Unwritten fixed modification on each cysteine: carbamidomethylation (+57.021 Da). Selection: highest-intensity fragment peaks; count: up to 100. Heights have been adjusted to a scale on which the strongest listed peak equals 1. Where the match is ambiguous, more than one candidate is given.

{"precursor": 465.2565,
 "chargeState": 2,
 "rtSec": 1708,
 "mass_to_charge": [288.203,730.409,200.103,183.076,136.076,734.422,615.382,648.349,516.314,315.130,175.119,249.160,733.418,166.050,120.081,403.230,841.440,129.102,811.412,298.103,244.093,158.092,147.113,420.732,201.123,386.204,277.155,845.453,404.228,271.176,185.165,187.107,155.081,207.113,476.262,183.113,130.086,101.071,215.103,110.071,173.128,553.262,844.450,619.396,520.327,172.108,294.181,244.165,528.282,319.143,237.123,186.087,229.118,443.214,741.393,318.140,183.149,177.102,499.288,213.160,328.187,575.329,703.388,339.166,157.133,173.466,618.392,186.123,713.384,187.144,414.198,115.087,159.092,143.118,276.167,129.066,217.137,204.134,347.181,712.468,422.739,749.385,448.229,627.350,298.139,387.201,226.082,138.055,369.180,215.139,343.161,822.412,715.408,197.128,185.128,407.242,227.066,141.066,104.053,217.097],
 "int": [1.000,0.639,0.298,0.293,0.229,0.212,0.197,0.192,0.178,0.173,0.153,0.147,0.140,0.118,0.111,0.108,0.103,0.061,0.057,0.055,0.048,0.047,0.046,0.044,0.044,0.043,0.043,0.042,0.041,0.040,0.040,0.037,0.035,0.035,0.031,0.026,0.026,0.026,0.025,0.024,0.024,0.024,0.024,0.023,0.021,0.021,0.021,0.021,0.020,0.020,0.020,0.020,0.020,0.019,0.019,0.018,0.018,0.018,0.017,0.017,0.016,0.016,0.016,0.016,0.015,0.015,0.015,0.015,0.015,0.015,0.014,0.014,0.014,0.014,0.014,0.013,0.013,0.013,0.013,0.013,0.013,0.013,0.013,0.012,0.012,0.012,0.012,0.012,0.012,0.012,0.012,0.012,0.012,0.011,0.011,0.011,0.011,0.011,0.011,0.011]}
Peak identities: 288.203 -> y2 | 730.409 -> y6 | 200.103 -> b2 | 183.076 -> b2-NH3 | 615.382 -> y5 | 516.314 -> y4 | 315.130 -> b3 | 175.119 -> y1 | 403.230 -> y3 | 841.440 -> y7-NH3 | 298.103 -> b3-NH3 | 244.093 -> int. QD | 158.092 -> y1-NH3 | 420.732 -> y7-H2O 2+ | 201.123 -> int. LD-CO | 386.204 -> y3-NH3 | 271.176 -> y2-NH3 | 185.165 -> int. VL-CO | 187.107 -> int. DV-CO | 101.071 -> Q immonium | 215.103 -> int. DV | 172.108 -> a2 | 229.118 -> int. LD | 443.214 -> int. DVLD | 499.288 -> y4-NH3 | 213.160 -> int. VL | 328.187 -> int. DVL | 713.384 -> y6-NH3 | 414.198 -> b4 | 343.161 -> int. QDV
Assignment: AQDVLDIR
Estimated probability: 0.99
Modified residues: none | Chemical formula: C39H68N12O14 | Monoisotopic mass: 928.4978 Da | Mass error: +0.7 ppm | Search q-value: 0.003 | Precursor neutral mass: 928.498 Da

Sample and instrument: Proteolysis was carried out with trypsin. The instrument was Orbitrap Fusion, and the fragmentation method was HCD.